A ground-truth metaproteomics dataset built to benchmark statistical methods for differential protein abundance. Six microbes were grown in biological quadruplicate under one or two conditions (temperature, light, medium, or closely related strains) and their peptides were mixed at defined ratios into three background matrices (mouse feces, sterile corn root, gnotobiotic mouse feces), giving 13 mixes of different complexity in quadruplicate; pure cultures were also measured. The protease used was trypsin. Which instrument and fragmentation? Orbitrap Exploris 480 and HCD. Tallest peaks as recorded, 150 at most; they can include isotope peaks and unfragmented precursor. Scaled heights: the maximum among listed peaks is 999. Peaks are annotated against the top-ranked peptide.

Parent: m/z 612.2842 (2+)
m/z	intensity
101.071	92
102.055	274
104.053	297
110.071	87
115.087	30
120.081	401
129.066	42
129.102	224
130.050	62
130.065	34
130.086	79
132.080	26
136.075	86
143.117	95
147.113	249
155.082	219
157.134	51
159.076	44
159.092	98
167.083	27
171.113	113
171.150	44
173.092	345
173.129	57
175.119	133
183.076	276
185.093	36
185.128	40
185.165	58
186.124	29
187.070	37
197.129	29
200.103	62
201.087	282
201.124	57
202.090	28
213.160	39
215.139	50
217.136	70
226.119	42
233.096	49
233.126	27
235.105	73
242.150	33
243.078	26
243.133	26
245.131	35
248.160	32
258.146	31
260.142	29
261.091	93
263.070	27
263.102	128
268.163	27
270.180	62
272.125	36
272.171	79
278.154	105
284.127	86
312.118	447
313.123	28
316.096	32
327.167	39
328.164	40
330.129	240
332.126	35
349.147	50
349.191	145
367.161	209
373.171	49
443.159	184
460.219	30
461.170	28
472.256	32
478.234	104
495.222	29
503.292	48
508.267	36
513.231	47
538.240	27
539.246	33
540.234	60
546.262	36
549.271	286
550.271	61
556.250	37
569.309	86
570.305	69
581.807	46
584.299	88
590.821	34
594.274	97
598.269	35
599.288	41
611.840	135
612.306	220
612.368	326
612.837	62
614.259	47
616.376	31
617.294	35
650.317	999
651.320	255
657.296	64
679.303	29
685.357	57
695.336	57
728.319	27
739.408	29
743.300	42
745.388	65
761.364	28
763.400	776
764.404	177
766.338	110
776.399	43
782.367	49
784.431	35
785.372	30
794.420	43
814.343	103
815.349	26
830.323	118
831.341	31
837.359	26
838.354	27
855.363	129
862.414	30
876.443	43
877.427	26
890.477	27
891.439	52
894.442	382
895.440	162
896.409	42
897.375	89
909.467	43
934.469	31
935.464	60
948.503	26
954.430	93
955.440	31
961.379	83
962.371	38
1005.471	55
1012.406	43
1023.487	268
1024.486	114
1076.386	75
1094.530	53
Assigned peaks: a1 102.055, imm. M 104.053, y1-H2O 129.102, y1-NH3 130.086, y1 147.113, a2 173.092, b2-H2O 183.076, internal-LT-H2O 197.129, b2 201.087, b2 M+1 202.090, internal-LT 215.139, internal-ML-CO 217.136, internal-EM-CO 233.096, internal-EM-H2O 243.078, internal-ML 245.131, y2-H2O 260.142, internal-EM 261.091, internal-AEA 272.125, y2 278.154, b3-H2O 312.118, b3-H2O M+1 313.123, b3 330.129, internal-AEM 332.126, y3 349.191, internal-TAEA 373.171, b4-H2O 443.159, y4-H2O 460.219, b4 461.170, y4 478.234, y10-NH3++ 539.246, y5 549.271, y5 M+1 550.271, b5-H2O 556.250, y6 650.317, y6 M+1 651.320, b6-H2O 657.296, y7-H2O 745.388, y7 763.400, y7 M+1 764.404, y8-H2O 876.443, y8 894.442, y8 M+1 895.440, y9-H2O 1005.471, y9 1023.487, y9 M+1 1024.486, y10 1094.530
Candidates: {"EAEMLTAEAMK": 0.99}
Mods: none | Chemical formula: C50H86N12O19S2 | Error: -2.9 ppm | Intensity explained: 54% | Bond coverage: 10 of 10 | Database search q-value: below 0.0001 | From protein: ATP synthase subunit b 1 (atpF1, Q1MKS9) | Residues: 83-93 | Taxon: Rhizobium johnstonii | Precursor neutral mass: 1222.554 Da | Order not shown by the fragments: none